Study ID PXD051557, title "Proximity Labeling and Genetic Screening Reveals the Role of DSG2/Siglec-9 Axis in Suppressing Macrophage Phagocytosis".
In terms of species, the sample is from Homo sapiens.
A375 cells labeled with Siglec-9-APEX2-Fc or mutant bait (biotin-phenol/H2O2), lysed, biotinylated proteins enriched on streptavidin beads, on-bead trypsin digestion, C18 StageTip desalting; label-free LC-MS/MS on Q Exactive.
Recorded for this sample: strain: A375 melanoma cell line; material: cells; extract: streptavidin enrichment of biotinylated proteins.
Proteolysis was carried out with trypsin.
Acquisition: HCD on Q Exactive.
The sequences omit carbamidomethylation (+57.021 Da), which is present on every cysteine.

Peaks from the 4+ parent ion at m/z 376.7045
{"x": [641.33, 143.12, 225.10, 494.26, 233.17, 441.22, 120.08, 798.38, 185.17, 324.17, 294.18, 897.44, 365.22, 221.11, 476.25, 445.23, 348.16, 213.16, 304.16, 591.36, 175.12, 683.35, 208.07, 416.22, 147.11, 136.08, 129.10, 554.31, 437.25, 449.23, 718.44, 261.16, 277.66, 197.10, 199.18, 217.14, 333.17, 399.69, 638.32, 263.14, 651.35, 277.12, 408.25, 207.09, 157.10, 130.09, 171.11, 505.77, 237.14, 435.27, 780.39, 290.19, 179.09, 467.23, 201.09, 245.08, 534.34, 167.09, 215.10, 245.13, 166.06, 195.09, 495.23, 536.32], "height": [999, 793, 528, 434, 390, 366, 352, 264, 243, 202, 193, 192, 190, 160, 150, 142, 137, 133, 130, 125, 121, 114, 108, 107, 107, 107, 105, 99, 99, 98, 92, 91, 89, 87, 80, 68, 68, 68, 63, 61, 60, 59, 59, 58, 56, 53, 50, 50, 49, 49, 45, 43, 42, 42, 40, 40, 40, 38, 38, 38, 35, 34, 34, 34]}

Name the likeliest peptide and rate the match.
1) GISHVIVDEIHER | 99%

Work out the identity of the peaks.
175.12 (y1), 304.16 (y2), 441.22 (y3), 221.11 (y3++), 554.31 (y4), 277.66 (y4++), 683.35 (y5), 798.38 (y6), 399.69 (y6++), 897.44 (y7), 449.23 (y7++), 505.77 (y8++), 416.22 (y10+++), 445.23 (y11+++), 171.11 (b2), 333.17 (y5-H2O++), 143.12 (a2), 324.17 (int(SHV)), 437.25 (int(ISHV))

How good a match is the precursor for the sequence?
m/z calculated: 376.7033. Resulting error: +3.2 ppm.

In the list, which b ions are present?
b2.